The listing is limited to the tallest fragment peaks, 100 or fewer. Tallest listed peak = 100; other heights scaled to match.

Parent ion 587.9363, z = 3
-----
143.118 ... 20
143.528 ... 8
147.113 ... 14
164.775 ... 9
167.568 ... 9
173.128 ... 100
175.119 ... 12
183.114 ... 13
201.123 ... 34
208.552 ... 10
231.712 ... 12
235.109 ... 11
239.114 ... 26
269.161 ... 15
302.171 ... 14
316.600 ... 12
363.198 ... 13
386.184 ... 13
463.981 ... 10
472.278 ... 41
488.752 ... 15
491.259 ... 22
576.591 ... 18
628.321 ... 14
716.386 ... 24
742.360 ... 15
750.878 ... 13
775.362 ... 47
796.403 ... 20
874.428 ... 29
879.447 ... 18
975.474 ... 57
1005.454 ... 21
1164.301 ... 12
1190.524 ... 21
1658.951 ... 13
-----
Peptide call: HTFSVGEDFNHQSTR
P(correct): 99%
Modifications: none
Molecular formula: C75H108N24O26
Calculated mass: 1760.7867 Da
Backbone bonds with an ion: 8 of 14
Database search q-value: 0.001
From protein: Candidate alpha-glycosidase Glycoside hydrolase family 13 (Fjoh_1408, A5FK34)
Residues: 513-527
Protein's organism: Flavobacterium johnsoniae
Residues whose order the peaks leave open: H1-T2, S4-V5, G6-F9, S13-T14
Assignments: 239.11 b2 | 491.26 y4 | 1190.52 y10 | 742.36 y6 | 628.32 y5 | 386.18 b3 | 363.20 y3 | 175.12 y1
Further peaks fit a co-eluting peptide: SLTVNDANDVK [z=2] - 147.11 y1 | 201.12 b2 | 302.17 b3 | 775.36 y7 | 874.43 y8 | 975.47 y9

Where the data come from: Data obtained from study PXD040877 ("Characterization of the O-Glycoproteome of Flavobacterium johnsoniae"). The sample was taken from Flavobacterium johnsoniae UW101. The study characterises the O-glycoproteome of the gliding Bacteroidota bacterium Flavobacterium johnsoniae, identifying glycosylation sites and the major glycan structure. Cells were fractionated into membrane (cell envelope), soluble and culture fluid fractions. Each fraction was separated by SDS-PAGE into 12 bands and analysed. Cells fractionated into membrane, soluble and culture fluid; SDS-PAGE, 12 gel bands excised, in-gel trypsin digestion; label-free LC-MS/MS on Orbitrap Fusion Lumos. Recorded for this sample: strain: UW101; extract: SDS-PAGE gel bands, trypsin digest. The proteins had been digested by trypsin. Instrument: Orbitrap Fusion Lumos.